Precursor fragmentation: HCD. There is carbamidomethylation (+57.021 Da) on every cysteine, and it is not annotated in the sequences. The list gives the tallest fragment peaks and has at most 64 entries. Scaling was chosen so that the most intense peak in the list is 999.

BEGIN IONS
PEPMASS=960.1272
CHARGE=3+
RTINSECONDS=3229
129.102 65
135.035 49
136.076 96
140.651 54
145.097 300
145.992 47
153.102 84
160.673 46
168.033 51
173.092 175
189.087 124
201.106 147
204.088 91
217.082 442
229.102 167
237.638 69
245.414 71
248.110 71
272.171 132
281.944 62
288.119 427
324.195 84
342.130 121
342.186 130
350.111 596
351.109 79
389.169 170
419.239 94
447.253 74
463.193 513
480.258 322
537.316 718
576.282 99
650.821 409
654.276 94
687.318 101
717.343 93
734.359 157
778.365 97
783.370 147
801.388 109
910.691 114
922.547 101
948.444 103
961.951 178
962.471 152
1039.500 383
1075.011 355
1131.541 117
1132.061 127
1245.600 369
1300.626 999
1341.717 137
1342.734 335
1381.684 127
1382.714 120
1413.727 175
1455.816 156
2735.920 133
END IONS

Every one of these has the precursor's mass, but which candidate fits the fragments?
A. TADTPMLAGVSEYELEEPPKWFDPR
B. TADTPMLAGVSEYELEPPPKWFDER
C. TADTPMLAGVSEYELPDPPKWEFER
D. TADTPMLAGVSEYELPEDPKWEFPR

Choose D, TADTPMLAGVSEYELPEDPKWEFPR.

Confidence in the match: 99%
Fragment ions:
m/z 136.076: Imm-Y
m/z 145.097: a2
m/z 173.092: b2
m/z 189.087: int(DT-CO)
m/z 201.106: int(PM-CO)
m/z 217.082: int(DT)
m/z 229.102: int(PM)
m/z 272.171: y2
m/z 288.119: b3
m/z 342.130: int(PED)
m/z 342.186: int(PML)
m/z 389.169: b4
m/z 419.239: y3
m/z 480.258: y7++
m/z 650.821: y10++
m/z 717.343: y5-NH3
m/z 734.359: y5
m/z 783.370: b8-H2O
m/z 801.388: b8
m/z 1039.500: y17++
m/z 1075.011: y18++
m/z 1131.541: y19++
m/z 1245.600: y21++
m/z 1300.626: y10
m/z 1413.727: y11